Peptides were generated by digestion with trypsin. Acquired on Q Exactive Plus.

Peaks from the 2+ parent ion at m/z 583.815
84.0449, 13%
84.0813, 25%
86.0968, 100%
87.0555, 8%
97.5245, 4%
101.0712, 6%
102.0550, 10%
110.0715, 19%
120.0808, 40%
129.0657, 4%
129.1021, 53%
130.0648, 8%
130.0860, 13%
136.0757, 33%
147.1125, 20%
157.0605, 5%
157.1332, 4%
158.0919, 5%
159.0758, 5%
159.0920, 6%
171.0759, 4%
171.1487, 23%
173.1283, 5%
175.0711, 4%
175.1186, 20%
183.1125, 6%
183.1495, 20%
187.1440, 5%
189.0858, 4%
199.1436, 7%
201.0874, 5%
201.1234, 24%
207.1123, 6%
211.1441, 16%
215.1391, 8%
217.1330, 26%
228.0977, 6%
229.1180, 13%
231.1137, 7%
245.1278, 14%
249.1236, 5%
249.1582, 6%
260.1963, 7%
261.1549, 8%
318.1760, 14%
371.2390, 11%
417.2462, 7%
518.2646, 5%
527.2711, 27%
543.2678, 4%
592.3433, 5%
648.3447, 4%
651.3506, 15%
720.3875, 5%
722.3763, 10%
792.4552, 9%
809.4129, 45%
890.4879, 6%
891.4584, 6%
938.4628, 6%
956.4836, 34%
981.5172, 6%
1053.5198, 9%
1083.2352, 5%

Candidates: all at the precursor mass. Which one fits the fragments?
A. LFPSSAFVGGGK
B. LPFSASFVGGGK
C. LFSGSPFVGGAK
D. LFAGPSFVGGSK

(B)

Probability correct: 0.99
Identified fragments: y1 at 147.11 | y3 at 261.15 | y4 at 318.18 | y5 at 417.25 | y7 at 651.35 | y8 at 722.38 | y9 at 809.41 | y10 at 956.48 | y11 at 1053.52 | y11 2+ at 527.27 | b2 at 211.14 | y1-H2O at 129.10 | y1-NH3 at 130.09 | y10-H2O at 938.46 | y11-H2O 2+ at 518.26 | a2 at 183.15 | int SA at 159.08 | int PF-CO at 217.13 | int PF at 245.13 | immonium K-NH3 at 84.08 | immonium L/I at 86.10 | immonium F at 120.08